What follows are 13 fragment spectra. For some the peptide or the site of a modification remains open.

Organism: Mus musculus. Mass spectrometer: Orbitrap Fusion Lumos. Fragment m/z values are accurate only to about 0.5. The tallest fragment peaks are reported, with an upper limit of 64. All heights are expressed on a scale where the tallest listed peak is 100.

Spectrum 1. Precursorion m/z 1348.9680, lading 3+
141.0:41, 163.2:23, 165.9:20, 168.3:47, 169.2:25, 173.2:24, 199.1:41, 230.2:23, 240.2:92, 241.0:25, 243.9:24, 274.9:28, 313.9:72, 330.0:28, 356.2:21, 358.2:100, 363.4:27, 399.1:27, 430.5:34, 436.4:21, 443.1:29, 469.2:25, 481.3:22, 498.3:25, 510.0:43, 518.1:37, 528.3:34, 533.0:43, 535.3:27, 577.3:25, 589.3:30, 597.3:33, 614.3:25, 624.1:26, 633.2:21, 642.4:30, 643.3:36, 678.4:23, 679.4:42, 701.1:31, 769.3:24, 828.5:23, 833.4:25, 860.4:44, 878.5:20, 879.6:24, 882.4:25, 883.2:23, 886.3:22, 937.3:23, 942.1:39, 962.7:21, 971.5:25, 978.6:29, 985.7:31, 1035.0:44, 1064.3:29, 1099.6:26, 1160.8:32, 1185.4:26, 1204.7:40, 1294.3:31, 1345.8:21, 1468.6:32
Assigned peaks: none made
Ranked matches: no confident match
Precursor neutral mass: 4043.882 Da

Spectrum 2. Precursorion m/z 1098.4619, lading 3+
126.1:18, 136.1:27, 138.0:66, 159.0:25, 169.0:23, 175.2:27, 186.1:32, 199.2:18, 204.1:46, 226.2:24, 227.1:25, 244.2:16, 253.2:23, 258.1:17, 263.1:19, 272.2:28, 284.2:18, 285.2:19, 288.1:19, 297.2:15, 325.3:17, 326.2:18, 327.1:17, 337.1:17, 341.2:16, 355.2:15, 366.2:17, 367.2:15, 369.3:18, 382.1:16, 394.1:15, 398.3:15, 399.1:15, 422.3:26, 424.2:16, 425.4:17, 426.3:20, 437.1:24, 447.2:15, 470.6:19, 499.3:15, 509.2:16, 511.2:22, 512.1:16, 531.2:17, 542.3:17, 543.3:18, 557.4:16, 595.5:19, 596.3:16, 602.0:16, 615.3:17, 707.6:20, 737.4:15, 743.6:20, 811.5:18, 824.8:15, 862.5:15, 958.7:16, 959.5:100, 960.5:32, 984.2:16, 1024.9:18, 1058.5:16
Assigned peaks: none made
Ranked matches: no reliable match
Precursor neutral mass: 3292.364 Da

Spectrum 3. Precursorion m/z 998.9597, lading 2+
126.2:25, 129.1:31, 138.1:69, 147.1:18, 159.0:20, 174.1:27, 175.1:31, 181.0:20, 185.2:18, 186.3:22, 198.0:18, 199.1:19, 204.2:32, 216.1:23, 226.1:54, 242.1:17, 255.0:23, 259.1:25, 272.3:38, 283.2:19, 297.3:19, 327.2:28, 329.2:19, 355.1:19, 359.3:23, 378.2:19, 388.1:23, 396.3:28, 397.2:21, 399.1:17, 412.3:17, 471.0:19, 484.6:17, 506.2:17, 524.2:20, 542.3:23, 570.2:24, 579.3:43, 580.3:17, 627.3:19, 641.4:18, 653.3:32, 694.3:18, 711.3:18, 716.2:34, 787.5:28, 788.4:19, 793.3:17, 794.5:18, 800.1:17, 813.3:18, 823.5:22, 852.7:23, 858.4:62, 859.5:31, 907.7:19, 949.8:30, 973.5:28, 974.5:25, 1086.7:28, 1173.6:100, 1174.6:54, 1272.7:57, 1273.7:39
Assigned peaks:
* 175.1 = y1
* 272.3 = y2
* 329.2 = b3
* 359.3 = y3
* 412.3 = b4-H3PO4
* 579.3 = y5
* 627.3 = b6-H3PO4
* 716.2 = y6
* 787.5 = y7
* 858.4 = y8
* 859.5 = y8 13C
* 949.8 = parent-H3PO4++
* 973.5 = y9
* 1173.6 = y11
* 1174.6 = y11 13C
* 1272.7 = y12
* 1273.7 = y12 13C
Ranked matches:
#1 ISQT(ph)SQVSIDAAHGYSPR (prob. 45%)
#2 ISQTS(ph)QVSIDAAHGYSPR (prob. 40%)
#3 IS(ph)QTSQVSIDAAHGYSPR (prob. 15%)
Protein's organism: Mus musculus
Precursor neutral mass: 1995.905 Da

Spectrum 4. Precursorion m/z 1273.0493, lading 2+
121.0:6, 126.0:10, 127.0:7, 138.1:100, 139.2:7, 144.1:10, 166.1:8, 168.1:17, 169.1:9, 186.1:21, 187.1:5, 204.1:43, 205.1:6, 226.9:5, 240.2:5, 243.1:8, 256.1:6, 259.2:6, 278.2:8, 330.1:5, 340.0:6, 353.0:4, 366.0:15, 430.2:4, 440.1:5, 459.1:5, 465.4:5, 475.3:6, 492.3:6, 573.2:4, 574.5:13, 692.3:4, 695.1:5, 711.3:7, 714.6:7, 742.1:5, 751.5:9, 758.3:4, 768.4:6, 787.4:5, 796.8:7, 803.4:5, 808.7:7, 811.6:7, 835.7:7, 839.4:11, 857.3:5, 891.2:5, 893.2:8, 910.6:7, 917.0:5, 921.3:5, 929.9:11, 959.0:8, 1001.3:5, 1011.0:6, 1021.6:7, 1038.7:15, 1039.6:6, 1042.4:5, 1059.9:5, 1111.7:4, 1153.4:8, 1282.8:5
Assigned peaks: none made
Ranked matches: none found
Precursor neutral mass: 2544.084 Da

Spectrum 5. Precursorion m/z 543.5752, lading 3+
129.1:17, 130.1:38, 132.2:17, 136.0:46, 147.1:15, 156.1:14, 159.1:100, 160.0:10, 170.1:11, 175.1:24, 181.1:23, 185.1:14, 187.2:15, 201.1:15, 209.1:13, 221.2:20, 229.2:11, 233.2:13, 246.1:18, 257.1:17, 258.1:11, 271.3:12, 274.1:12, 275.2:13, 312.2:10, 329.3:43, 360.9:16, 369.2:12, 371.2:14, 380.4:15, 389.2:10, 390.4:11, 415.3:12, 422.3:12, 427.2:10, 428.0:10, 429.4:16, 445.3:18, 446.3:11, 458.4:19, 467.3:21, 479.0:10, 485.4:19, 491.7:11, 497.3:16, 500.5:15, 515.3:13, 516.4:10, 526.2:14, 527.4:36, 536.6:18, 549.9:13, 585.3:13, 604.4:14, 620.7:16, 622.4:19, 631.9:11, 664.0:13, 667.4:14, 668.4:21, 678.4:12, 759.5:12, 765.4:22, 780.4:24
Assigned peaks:
* 159.1 = imm W
* 175.1 = y1
* 246.1 = a2
* 274.1 = b2
* 329.3 = y3
* 429.4 = y7++
* 549.9 = y10++
* 585.3 = y11++
* 622.4 = y6-H3PO4
* 678.4 = y12++
Ranked matches:
#1 WSWAGALHHSS(ph)PGR (prob. 85%)
#2 WSWAGALHHS(ph)SPGR (prob. 10%)
Protein's organism: Mus musculus
Precursor neutral mass: 1627.704 Da

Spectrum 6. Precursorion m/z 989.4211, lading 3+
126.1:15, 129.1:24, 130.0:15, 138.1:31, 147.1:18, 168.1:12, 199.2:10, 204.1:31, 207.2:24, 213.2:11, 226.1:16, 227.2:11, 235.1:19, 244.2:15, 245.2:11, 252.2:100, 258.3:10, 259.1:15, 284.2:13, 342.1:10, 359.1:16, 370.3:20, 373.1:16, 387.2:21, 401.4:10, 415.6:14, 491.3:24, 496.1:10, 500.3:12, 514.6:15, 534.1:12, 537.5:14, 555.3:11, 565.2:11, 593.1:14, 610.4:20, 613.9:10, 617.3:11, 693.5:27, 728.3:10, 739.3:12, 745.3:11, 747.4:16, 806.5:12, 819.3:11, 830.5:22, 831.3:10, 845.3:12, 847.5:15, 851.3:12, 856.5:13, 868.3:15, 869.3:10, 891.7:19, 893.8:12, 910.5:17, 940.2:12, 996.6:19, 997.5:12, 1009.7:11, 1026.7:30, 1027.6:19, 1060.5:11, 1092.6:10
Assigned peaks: none made
Ranked matches: unidentified
Precursor neutral mass: 2965.241 Da

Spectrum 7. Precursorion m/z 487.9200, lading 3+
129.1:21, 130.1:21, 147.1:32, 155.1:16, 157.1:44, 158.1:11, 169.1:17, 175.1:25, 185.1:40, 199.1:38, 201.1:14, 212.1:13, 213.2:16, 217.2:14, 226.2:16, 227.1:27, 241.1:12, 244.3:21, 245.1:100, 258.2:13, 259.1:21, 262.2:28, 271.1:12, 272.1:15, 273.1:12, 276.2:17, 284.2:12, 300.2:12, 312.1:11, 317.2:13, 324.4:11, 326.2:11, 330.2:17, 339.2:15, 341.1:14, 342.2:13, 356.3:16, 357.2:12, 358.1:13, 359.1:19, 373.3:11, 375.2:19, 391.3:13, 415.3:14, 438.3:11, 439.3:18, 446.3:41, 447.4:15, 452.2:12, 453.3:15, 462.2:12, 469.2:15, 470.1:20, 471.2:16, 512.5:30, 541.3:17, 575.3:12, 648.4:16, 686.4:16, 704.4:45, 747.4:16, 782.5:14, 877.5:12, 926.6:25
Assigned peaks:
* 157.1 = a2 or y1-H2O
* 175.1 = y1
* 185.1 = b2
* 271.1 = y2-NH3
* 284.2 = b3
* 341.1 = b4
* 375.2 = y3
* 438.3 = b5
* 446.3 = y4
* 447.4 = y4 13C
Ranked matches:
#1 ALVGPGSAS(ph)PVASIR (prob. 98%)
Protein's organism: Mus musculus
Precursor neutral mass: 1460.738 Da

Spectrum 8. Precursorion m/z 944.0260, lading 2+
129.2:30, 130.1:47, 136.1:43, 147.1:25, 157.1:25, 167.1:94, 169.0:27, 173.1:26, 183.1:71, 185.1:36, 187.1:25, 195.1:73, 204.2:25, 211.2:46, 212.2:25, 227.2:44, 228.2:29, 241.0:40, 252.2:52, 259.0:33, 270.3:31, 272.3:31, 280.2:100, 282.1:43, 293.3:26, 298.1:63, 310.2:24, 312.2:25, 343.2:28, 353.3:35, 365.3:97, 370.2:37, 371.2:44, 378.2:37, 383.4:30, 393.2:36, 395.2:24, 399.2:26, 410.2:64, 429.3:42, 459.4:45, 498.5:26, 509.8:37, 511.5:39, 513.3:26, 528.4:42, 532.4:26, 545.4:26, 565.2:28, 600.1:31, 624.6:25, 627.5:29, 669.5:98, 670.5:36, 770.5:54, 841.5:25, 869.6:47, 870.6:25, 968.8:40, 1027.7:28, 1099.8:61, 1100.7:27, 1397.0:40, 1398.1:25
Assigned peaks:
* 129.2 = y1-H2O
* 147.1 = y1
* 183.1 = b2-H3PO4
* 280.2 = b3-H3PO4
* 378.2 = b3
* 459.4 = y4
* 669.5 = y6
* 670.5 = y6 13C
* 770.5 = y7 or b7-H2O
* 869.6 = y8
* 870.6 = y8 13C
* 968.8 = y9
* 1099.8 = y10
* 1100.7 = y10 13C
* 1397.0 = y13
* 1398.1 = y13 13C
Ranked matches:
#1 LS(ph)PLPSLMVVTPLAQIK (prob. 98%)
Protein's organism: Mus musculus
Precursor neutral mass: 1886.037 Da

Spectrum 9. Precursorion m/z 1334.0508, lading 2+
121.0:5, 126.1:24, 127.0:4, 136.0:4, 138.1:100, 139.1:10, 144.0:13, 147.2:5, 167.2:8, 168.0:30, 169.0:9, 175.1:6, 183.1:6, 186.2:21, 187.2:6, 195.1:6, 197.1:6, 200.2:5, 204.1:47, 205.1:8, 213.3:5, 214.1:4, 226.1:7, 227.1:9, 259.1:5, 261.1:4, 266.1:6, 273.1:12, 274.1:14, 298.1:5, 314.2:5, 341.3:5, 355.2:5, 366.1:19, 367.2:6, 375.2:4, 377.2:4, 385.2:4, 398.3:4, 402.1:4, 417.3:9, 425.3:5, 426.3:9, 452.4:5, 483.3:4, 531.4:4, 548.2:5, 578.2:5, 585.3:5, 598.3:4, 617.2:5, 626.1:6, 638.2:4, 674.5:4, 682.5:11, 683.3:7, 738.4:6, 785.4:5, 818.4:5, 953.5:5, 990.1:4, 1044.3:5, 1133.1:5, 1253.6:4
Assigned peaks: none made
Ranked matches: not identified
Precursor neutral mass: 2666.087 Da

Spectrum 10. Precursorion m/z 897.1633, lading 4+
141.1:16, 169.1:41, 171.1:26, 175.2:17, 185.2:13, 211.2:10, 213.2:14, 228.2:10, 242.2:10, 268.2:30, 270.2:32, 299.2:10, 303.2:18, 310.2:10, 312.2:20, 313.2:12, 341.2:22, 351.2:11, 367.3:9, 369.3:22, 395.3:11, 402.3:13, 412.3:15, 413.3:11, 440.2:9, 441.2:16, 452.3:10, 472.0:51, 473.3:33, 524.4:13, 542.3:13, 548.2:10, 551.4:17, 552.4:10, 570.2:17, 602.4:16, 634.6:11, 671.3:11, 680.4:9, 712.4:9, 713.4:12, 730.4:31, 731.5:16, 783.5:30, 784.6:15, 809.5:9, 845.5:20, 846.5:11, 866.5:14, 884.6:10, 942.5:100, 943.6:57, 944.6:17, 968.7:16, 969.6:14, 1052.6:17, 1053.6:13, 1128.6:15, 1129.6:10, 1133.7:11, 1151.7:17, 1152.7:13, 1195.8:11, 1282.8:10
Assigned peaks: none made
Ranked matches: no reliable match
Precursor neutral mass: 3584.624 Da

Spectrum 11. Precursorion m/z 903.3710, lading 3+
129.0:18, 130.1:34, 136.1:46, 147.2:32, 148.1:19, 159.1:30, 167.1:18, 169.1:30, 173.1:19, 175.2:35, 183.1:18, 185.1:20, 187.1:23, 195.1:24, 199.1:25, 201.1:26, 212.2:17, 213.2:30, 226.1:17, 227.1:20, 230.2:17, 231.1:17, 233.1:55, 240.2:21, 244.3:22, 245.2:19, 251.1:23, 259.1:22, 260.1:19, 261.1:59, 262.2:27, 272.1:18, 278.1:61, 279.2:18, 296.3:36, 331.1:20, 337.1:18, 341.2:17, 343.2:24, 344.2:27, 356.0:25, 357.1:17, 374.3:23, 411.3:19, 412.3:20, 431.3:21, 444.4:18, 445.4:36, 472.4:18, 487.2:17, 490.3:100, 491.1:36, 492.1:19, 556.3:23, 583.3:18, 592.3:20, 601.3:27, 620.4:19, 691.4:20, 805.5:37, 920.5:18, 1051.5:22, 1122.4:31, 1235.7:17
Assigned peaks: none made
Ranked matches: not identified
Precursor neutral mass: 2707.091 Da

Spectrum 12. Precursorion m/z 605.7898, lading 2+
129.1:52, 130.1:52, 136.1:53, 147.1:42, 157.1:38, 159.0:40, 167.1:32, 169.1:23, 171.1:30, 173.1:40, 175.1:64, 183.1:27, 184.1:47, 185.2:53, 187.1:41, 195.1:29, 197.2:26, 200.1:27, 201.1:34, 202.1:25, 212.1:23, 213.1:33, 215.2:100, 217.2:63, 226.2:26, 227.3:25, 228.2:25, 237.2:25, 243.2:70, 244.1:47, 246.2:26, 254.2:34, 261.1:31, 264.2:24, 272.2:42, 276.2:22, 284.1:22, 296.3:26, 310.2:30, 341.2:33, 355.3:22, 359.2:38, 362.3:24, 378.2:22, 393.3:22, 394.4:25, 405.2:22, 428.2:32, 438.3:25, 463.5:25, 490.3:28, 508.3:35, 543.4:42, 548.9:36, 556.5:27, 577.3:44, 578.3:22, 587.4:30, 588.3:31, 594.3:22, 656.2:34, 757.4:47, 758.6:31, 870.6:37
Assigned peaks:
* 157.1 = y1-H2O
* 175.1 = y1
* 215.2 = a2
* 243.2 = b2
* 359.2 = y3
* 428.2 = y4-H3PO4 or y7++
* 543.4 = y5-H3PO4
* 656.2 = y6-H3PO4
* 757.4 = y7-H3PO4
* 870.6 = y8-H3PO4
Ranked matches:
#1 LELTIDS(ph)PSR (prob. 98%)
Protein's organism: Mus musculus
Precursor neutral mass: 1209.565 Da

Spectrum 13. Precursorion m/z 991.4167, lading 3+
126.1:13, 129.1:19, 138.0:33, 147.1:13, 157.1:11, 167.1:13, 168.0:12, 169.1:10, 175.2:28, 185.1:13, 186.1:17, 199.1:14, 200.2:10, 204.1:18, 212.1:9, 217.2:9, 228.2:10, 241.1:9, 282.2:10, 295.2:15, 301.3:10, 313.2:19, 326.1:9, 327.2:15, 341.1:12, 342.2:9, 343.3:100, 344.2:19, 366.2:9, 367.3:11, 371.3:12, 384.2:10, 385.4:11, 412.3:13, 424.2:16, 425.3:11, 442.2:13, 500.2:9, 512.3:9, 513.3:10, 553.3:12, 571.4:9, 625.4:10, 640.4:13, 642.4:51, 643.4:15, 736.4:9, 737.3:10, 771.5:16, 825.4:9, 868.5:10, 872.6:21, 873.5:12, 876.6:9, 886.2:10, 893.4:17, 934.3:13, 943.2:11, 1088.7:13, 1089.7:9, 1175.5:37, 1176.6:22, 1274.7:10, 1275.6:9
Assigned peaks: none made
Ranked matches: unassigned
Precursor neutral mass: 2971.228 Da